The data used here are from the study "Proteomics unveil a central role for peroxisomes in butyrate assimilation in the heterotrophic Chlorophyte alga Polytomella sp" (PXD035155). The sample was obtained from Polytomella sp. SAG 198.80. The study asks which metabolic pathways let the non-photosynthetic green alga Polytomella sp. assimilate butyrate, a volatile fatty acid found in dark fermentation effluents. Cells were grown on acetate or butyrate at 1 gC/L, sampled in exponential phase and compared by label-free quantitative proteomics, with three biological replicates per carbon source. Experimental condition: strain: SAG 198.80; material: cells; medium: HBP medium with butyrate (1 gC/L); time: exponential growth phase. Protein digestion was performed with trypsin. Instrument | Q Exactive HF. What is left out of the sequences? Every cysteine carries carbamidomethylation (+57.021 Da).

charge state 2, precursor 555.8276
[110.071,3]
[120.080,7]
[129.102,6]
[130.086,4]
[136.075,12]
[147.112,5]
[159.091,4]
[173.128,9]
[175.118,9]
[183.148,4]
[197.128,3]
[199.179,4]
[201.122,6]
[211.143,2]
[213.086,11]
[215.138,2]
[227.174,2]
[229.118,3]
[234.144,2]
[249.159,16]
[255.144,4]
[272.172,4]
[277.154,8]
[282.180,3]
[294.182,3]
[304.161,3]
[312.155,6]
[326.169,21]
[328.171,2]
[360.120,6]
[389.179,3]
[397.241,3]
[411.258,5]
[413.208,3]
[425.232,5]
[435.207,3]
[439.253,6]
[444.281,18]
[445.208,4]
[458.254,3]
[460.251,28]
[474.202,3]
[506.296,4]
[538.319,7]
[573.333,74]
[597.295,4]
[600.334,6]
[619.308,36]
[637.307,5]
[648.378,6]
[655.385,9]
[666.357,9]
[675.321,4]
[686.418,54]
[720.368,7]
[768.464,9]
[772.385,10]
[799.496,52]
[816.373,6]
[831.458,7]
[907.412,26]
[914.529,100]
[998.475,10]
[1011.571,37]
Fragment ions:
175.118	y1
272.172	y2
460.251	y4
573.333	y5
686.418	y6
799.496	y7
914.529	y8
1011.571	y9
506.296	y9++
197.128	b2
312.155	b3
425.232	b4
538.319	b5
255.144	y2-NH3
397.241	a4
173.128	internal-IS-CO
199.179	internal-LI-CO
201.122	internal-IS
213.086	internal-PD
227.174	internal-LI
229.118	internal-DL
326.169	internal-PDL
439.253	internal-PDLI
Interpretation: VPDLIISTPR
Reliability: high
Mods: none; Theoretical neutral mass: 1109.6445 Da; Precursor mass error: -3.4 ppm; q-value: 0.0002; Measured neutral mass: 1109.641 Da; Order taken from the database: S7-T8